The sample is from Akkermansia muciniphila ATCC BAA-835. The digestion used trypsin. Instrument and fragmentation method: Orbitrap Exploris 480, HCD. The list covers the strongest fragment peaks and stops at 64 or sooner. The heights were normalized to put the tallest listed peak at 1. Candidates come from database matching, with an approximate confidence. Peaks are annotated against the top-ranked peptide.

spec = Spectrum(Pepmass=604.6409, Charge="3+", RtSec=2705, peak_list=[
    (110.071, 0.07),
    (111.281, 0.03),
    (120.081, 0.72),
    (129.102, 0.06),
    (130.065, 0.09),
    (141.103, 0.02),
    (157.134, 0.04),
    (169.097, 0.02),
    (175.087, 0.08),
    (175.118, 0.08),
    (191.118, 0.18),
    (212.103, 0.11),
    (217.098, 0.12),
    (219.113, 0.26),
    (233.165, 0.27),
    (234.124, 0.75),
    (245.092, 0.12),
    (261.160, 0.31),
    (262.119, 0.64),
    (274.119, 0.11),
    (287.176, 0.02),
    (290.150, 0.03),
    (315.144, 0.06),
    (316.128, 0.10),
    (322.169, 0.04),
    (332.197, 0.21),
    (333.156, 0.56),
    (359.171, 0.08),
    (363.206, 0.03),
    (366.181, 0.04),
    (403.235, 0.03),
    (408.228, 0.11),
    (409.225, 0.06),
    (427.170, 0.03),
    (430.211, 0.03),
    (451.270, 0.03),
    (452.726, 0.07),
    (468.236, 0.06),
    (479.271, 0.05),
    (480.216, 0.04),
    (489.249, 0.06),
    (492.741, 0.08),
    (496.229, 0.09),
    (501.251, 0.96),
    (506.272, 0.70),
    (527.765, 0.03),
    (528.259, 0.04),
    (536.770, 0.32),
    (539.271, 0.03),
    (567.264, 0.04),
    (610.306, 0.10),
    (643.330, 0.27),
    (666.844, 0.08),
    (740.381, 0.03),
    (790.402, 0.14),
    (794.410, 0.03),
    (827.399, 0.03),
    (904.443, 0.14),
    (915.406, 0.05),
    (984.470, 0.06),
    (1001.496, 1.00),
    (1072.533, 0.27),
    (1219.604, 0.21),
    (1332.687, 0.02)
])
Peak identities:
mz,ion
110.071,Imm-H
120.081,Imm-F
141.103,AP-CO internal
169.097,AP internal
175.118,y1
191.118,FA-CO internal
212.103,PN internal
219.113,FA internal
233.165,FL-CO internal
234.124,a2
245.092,b2-NH3
261.160,FL internal
262.119,b2
315.144,b3-H2O
316.128,b3-NH3
322.169,y5(2+)
332.197,AFL internal
333.156,b3
359.171,PNF internal
366.181,FAF internal
408.228,FLF internal
430.211,FAPN internal
452.726,y7(2+)
489.249,y4-NH3
492.741,y8-NH3(2+)
496.229,PNFH internal
501.251,y8(2+)
506.272,y4
527.765,y9-H2O(2+)
528.259,y9-NH3(2+)
536.770,y9(2+)
610.306,y10(2+)
643.330,y5
666.844,y11(2+)
740.381,b6
790.402,y6
904.443,y7
984.470,y8-NH3
1001.496,y8
1072.533,y9
1219.604,y10
1332.687,y11
Suggested sequence: NFAFLFAPNFHPSFR - near certain
Chemical formula: C90H118N22O19
Precursor error: +3.6 ppm
Share of listed intensity explained: 90%
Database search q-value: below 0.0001
Order not shown by the fragments: N1-F2, P12-F14